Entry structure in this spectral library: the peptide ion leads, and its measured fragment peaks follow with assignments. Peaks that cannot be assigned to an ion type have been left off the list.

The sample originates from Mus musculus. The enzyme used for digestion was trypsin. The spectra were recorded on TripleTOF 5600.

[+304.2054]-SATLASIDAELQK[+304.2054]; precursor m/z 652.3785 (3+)
173.13 237 int SI-CO
187.07 166 int DA
201.08 117 int AE
201.12 172 int SI
229.12 152 int ID
305.21 243 tag ion
316.11 147 int DAE
316.15 123 int SID
387.18 106 int ASID
445.26 107 b2-H2O
451.31 999 y1
546.32 591 b3-H2O
562.35 385 y2-NH3
564.33 539 b3
579.38 339 y2
659.41 104 b4-H2O
677.41 539 b4
692.46 284 y3
748.45 681 b5
817.48 739 b6-H2O
821.49 119 y4
835.49 391 b6
930.56 143 b7-H2O
1063.58 271 b8
1263.67 100 b10
Match confidence: secure, 99%

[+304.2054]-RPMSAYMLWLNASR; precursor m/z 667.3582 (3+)
136.07 999 immonium Y
159.09 843 immonium W
262.15 290 y2
316.16 235 y3-NH3
447.23 320 y4
461.31 365 b1
560.31 917 y5
746.39 785 y6
819.48 819 a5
847.48 804 b5
859.47 235 y7
990.52 399 y8
993.51 346 b6-NH3
1010.52 888 b6
1141.59 313 b7
1153.59 235 y9
Match confidence: secure, 99%

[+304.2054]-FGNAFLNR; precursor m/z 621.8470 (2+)
158.09 282 y1-NH3
175.12 776 y1
272.14 387 y2-NH3
289.17 211 y2
402.25 247 y3
452.28 381 b1
549.31 324 y4
613.35 201 precursor-NH3++
694.38 549 b4
734.40 279 y6
791.42 999 y7
813.46 178 a5
841.45 369 b5
954.54 166 b6
Match confidence: secure, 99%

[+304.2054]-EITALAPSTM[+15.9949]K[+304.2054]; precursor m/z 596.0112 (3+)
157.10 170 int PS-CO
167.08 143 int PS-H2O
185.09 90 int PS
406.26 68 a1
434.25 985 b1
451.31 426 y1
519.34 140 a2
547.34 470 b2
598.36 87 y2
630.37 688 b3-H2O
635.40 134 y3-CH4SO
648.38 440 b3
699.40 83 y3
701.41 322 b4-H2O
719.42 999 b4
786.43 116 y4
832.51 453 b5
883.48 154 y5
903.54 180 b6
Match confidence: secure, 99%

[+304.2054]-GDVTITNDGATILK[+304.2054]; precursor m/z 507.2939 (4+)
173.06 35 int DG
187.14 160 int TI-CO
197.13 28 int TI-H2O
215.14 54 int TI
216.10 58 int TN
230.08 135 int ND
287.10 51 int NDG
305.21 58 tag ion
313.11 30 int TND-H2O
331.12 51 int TND
362.23 148 b1
388.15 30 int TNDG
451.31 455 y1
477.26 999 b2
548.33 63 a3
564.40 341 y2
576.33 340 b3
649.38 32 a4
659.36 417 b4-H2O
677.37 356 b4
677.48 49 y3
772.44 55 b5-H2O
790.46 90 b5
873.50 38 b6-H2O
891.50 31 b6
Match confidence: secure, 99%